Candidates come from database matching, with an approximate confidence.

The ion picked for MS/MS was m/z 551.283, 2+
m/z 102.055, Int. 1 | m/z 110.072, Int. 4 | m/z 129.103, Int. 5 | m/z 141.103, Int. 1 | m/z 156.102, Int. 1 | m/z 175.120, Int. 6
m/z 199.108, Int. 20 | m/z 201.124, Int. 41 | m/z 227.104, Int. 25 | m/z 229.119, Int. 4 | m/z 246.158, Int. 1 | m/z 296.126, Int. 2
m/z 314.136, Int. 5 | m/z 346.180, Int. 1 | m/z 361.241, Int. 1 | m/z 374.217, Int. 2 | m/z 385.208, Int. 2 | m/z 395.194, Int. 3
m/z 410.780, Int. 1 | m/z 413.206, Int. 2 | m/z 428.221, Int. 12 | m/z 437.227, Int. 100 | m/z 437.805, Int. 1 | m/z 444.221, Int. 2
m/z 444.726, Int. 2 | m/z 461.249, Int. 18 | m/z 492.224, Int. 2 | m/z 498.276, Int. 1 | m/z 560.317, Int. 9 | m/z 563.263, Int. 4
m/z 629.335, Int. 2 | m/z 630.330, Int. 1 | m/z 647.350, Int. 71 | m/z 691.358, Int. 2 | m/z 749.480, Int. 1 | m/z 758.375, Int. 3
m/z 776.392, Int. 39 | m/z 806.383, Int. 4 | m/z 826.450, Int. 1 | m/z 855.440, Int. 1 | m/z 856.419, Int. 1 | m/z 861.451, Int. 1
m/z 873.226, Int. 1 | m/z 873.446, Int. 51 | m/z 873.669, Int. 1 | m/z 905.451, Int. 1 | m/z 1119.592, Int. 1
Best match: DIPESVSQAR
Probability: 99%
Mods: none
Bond coverage: 8 of 9
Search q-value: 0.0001
Order not shown by the fragments: D1-I2
Fragment assignments: 102.06 -> Imm-E, 175.12 -> y1, 199.11 -> internal PE-CO, 201.12 -> a2, 227.10 -> internal PE, 229.12 -> b2, 246.16 -> y2, 296.13 -> internal PES-H2O, 314.14 -> internal PES, 374.22 -> y3, 413.21 -> internal PESV, 428.22 -> y8-H2O^2, 437.23 -> y8^2, 444.22 -> y4-NH3, 461.25 -> y4, 560.32 -> y5, 629.34 -> y6-H2O, 647.35 -> y6, 758.38 -> y7-H2O, 776.39 -> y7, 855.44 -> y8-H2O, 873.45 -> y8

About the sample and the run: The sample comes from Desulfofundulus sp. TPOSR. Sample details: strain: TPOSR (DSM 110707); genome: GCF_011393055.1; material: cells; treatment: lactate (20 mM) as electron donor; time: mid-exponential phase. Peptides were generated by digestion with trypsin. The spectra come from Orbitrap Exploris 480, and fragmentation was by HCD.